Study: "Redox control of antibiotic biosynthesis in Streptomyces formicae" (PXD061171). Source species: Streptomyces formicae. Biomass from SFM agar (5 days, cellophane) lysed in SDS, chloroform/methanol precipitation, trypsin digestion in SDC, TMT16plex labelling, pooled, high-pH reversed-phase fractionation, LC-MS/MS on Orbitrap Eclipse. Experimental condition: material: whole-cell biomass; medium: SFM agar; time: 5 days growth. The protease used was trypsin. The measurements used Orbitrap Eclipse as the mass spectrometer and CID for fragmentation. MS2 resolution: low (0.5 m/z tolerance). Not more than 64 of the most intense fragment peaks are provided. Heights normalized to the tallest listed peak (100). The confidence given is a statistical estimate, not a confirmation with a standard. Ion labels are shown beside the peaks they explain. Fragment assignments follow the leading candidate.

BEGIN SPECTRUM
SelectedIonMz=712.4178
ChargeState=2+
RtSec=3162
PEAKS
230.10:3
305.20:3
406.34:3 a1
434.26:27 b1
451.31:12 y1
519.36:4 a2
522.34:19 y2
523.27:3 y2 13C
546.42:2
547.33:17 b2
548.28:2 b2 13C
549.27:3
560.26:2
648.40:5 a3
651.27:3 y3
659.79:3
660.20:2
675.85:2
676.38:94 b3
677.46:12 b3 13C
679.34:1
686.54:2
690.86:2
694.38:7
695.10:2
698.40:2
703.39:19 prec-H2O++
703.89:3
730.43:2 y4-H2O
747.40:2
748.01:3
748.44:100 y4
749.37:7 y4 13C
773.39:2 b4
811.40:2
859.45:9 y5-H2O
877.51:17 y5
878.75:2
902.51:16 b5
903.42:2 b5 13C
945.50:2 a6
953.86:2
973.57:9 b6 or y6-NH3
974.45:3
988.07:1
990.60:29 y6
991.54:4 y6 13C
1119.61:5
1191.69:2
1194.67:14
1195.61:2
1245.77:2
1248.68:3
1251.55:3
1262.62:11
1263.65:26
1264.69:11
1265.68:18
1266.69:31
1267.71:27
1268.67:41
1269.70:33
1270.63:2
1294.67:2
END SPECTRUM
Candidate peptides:
- (+304.21)-ELEPEAK(+304.21)	99%
Mods: a TMTpro tag on the N-terminus and a TMTpro tag on K7; Elemental formula: C51[13C]14H108N10[15N]4O20; Explained intensity: 59%; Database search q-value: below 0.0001; Species: Streptomyces formicae; Residues the ladder does not order: none